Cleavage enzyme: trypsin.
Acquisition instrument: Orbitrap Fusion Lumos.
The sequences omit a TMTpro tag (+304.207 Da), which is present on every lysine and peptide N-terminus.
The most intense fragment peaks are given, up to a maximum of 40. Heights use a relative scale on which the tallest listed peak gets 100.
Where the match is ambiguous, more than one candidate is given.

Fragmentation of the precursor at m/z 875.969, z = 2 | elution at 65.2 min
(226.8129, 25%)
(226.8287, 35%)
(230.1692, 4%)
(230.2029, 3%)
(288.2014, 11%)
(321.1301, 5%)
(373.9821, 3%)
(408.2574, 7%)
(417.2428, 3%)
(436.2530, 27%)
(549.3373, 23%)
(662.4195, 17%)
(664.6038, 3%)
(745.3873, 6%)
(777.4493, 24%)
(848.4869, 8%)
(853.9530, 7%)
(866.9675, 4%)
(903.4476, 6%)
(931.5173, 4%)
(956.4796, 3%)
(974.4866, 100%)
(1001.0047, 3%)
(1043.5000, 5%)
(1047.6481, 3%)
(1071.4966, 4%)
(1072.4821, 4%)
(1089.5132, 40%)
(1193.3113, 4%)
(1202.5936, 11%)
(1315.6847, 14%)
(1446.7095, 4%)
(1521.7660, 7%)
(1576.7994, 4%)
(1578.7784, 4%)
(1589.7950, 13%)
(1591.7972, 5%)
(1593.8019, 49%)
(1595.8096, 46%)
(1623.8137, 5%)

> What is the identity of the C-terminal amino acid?
R = arginine.

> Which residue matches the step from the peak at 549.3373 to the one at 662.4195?
The spacing of 113.0822 matches leucine or isoleucine (L/I), whose residue mass is 113.0841.

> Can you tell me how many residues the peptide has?
Its length is 12 residues.

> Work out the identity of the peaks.
974.4866 (y8) | 1089.5132 (y9) | 436.2530 (b1) | 777.4493 (b4) | 549.3373 (b2) | 662.4195 (b3) | 1315.6847 (y11) | 1202.5936 (y10) | 288.2014 (y2) | 848.4869 (b5) | 408.2574 (a1) | 903.4476 (y7) | 1446.7095 (b10-NH3) | 1071.4966 (y9-H2O) | 931.5173 (b6-H2O) | 866.9675 (p-H2O^2) | 1072.4821 (y9-NH3) | 1576.7994 (b11) | 417.2428 (y3) | 956.4796 (y8-H2O)

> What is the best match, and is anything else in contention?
{"MLIN(deam)ATQQEELR": "99%"}

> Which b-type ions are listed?
b1, b2, b3, b4, b5 and b11.

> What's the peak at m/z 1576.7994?
That's b11 at m/z 1576.7994, in other words the first 11 residues (MLINATQQEEL), charge 1+.

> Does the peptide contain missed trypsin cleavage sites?
Missed sites: 0.